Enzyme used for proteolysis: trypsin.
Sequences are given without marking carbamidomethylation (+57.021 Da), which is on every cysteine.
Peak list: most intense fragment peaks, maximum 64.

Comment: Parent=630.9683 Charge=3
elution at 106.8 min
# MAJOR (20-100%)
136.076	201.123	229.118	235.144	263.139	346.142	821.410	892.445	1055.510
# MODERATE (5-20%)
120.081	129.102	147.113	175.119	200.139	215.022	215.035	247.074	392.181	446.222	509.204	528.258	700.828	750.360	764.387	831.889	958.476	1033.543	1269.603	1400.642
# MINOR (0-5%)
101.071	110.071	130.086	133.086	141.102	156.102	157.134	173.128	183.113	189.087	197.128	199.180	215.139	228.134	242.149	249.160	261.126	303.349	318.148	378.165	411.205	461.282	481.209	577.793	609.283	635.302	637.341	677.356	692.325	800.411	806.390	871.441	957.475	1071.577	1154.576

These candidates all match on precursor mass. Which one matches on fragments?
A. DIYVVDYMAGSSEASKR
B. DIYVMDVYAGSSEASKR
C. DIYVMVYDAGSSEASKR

B; DIYVMDVYAGSSEASKR.

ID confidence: 99%
Ion assignments:
mz,ion
201.123,a2
136.076,Imm-Y
1055.510,y10
892.445,y9
821.410,y8
235.144,YV-CO internal
346.142,VMD internal
263.139,YV internal
229.118,b2
700.828,y13 2+
175.119,y1
528.258,y10 2+
509.204,YVMD internal
247.074,MD internal
750.360,y14 2+
1269.603,y12
392.181,b3
764.387,y7
831.889,y15 2+
1400.642,y13
577.793,y11 2+
461.282,y4
635.302,y12 2+
677.356,y6
378.165,DVY internal
1154.576,y11
411.205,y8 2+